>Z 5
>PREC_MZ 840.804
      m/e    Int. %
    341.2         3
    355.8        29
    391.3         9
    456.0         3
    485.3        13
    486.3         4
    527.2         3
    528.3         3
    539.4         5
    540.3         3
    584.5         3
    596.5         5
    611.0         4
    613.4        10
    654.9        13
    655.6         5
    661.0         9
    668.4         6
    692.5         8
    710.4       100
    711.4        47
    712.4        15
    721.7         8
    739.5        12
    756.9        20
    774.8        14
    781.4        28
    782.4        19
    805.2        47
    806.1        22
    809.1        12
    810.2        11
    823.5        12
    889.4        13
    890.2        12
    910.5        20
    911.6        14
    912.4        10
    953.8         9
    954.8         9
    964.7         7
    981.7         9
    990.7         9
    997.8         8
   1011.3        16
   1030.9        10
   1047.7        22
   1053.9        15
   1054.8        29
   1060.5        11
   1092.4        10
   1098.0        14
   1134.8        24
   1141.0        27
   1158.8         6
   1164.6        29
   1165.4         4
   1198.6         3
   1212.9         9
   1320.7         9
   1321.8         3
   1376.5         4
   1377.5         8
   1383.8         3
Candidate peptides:
* N(deam)PFNKPNIETGENHN(deam)GQSISNENDVKPISIEAPQFYR (very low)
* NPFNKPN(deam)IETGENHN(deam)GQSISNENDVKPISIEAPQFYR (very low)
* NPFN(deam)KPNIETGENHN(deam)GQSISNENDVKPISIEAPQFYR (very low)
* NPFNKPNIETGEN(deam)HN(deam)GQSISNENDVKPISIEAPQFYR (very low)
Observed mass: 4198.984 Da
Annotated peaks (top candidate): 355.8 y5++; 391.3 y6++; 456.0 y7++; 485.3 y3; 486.3 y3 isotope; 613.4 y4; 661.0 y11++ or b18+++; 692.5 y5-H2O; 710.4 y5; 711.4 y5 isotope; 774.8 y13++; 781.4 y6; 809.1 b22+++; 910.5 y7; 911.6 y7 isotope; 953.8 y25+++ or y16++; 1047.7 b19++; 1092.4 y29+++ or y9-H2O; 1141.0 b31+++; 1164.6 b32+++; 1212.9 b22++; 1320.7 y11; 1321.8 y11 isotope

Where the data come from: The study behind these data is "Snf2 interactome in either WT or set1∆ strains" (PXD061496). Derived from Saccharomyces cerevisiae. Experimental condition: material: Snf2-GFP affinity purification; extract: GFP nanobody pull-down, in-gel trypsin digest. Digestion: trypsin. Spectrometer: Orbitrap Fusion. Fragment m/z values are accurate only to about 0.5.